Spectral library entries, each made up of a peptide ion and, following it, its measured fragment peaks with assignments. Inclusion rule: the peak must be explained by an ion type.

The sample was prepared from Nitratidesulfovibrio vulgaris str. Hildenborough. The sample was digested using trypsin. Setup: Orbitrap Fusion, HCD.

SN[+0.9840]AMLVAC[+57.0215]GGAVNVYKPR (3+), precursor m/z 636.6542
(175.120) 12 <y1>
(185.166) 100 <internal LV-CO>
(203.067) 13 <b2>
(213.161) 67 <internal LV>
(217.138) 14 <internal ML-CO>
(232.076) 8 <internal AC[+57.0215]>
(245.133) 28 <internal ML>
(256.093) 10 <b3-H2O>
(272.173) 43 <y2>
(274.105) 48 <b3>
(387.135) 12 <b4-H2O>
(400.268) 23 <y3>
(530.804) 11 <y10++>
(563.333) 52 <y4>
(610.815) 54 <y11++>
(646.334) 72 <y12++>
(662.401) 10 <y5>
(695.869) 37 <y13++>
(752.413) 14 <y14++>
(776.443) 70 <y6>
(875.513) 39 <y7>
(946.555) 13 <y8>
(1003.567) 9 <y9>
(1004.578) 10 <y9 isotope>
(1060.599) 56 <y10>
(1220.617) 10 <y11>
(1221.626) 12 <y11 isotope>
(1291.667) 15 <y12>
Conf.: 0.98